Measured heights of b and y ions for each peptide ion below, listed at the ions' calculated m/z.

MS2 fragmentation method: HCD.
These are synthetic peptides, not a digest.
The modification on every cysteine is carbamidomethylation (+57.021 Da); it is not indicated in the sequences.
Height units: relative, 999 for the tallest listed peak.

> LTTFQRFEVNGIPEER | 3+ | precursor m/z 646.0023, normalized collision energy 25
175.119 24 <y1>
215.139 215 <b2>
265.632 136 <y4++>
304.162 35 <y2>
512.267 96 <b8++>
530.257 999 <y4>
561.801 29 <b9++>
643.341 53 <y5>
647.333 317 <b11++>
700.362 167 <y6>
737.376 147 <y12++>
810.910 218 <y13++>
814.405 173 <y7>
861.434 899 <y14++>
911.958 256 <y15++>
913.474 50 <y8>
1023.526 126 <b8>
1122.594 32 <b9>
1293.659 39 <b11>

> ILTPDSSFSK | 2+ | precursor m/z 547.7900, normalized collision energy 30
147.113 155 <y1>
227.175 973 <b2>
234.145 48 <y2>
328.223 262 <b3>
381.213 32 <y3>
384.182 520 <y7++>
434.706 445 <y8++>
468.245 42 <y4>
555.277 175 <y5>
670.304 134 <y6>
714.367 41 <b7>
767.357 999 <y7>
868.405 889 <y8>
981.489 138 <y9>

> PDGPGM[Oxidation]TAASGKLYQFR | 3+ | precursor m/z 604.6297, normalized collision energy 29
175.119 92 <y1>
213.087 439 <b2>
270.108 225 <b3>
322.187 55 <y2>
363.700 29 <y5++>
367.161 12 <b4>
424.183 35 <b5>
427.748 62 <y6++>
450.246 133 <y3>
456.259 65 <y7++>
499.775 107 <y8++>
535.293 108 <y9++>
570.812 70 <y10++>
571.218 40 <b6>
600.290 65 <b13++>
613.309 464 <y4>
621.336 175 <y11++>
672.266 34 <b7>
694.853 51 <y12++>
723.364 186 <y13++>
726.393 444 <y5>
743.303 39 <b8>
745.851 10 <b15++>
771.890 356 <y14++>
800.401 999 <y15++>
814.340 46 <b9>
854.488 45 <y6>
857.914 678 <y16++>
901.372 25 <b10>
911.510 170 <y7>
958.393 34 <b11>
998.542 225 <y8>
1069.579 201 <y9>
1086.488 26 <b12>
1140.616 88 <y10>
1241.664 79 <y11>
1445.721 18 <y13>

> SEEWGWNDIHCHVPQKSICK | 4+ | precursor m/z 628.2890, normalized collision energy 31
147.113 113 <y1>
217.082 903 <b2>
307.143 129 <y2>
346.124 301 <b3>
430.737 471 <y7++>
465.232 43 <y11+++>
480.271 60 <y8++>
502.927 44 <y12+++>
507.260 139 <y4>
548.800 61 <y9++>
579.284 167 <y14+++>
628.816 999 <y10++>
635.354 70 <y5>
641.310 122 <y15+++>
660.317 476 <y16+++>
697.345 224 <y11++>
722.344 244 <y17+++>
753.887 135 <y12++>
765.358 44 <y18+++>
811.401 114 <y13++>
860.466 623 <y7>
868.422 333 <y14++>
961.462 93 <y15++>
989.972 288 <y16++>

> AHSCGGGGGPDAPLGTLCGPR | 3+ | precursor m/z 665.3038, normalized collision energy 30
175.119 18 <y1>
209.103 57 <b2>
272.172 28 <y2>
296.135 20 <b3>
329.193 104 <y3>
342.630 19 <b8++>
371.140 29 <b9++>
456.166 26 <b4>
477.180 227 <b11++>
485.761 468 <y9++>
489.224 172 <y4>
512.699 138 <b12++>
513.187 65 <b5>
521.279 50 <y10++>
561.225 60 <b13++>
570.209 56 <b6>
602.308 90 <y5>
627.230 82 <b7>
684.252 195 <b8>
703.356 171 <y6>
741.273 483 <b9>
760.377 903 <y7>
873.461 316 <y8>
953.353 305 <b11>
970.514 999 <y9>
1024.390 559 <b12>
1041.551 27 <y10>

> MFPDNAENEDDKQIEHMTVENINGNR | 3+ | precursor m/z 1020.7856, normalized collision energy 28
175.119 178 <y1>
279.116 356 <b2>
346.183 301 <y3>
460.226 152 <y4>
642.809 379 <y11++>
687.353 279 <y6>
816.396 407 <y7>
891.949 282 <y15++>
915.464 205 <y8>
949.463 279 <y16++>
1006.976 283 <y17++>
1016.512 755 <y9>
1128.519 454 <y19++>
1147.552 445 <y10>
1193.040 353 <y20++>
1284.611 223 <y11>
1285.580 402 <y22++>
1343.094 157 <y23++>
1391.620 999 <y24++>
1413.654 214 <y12>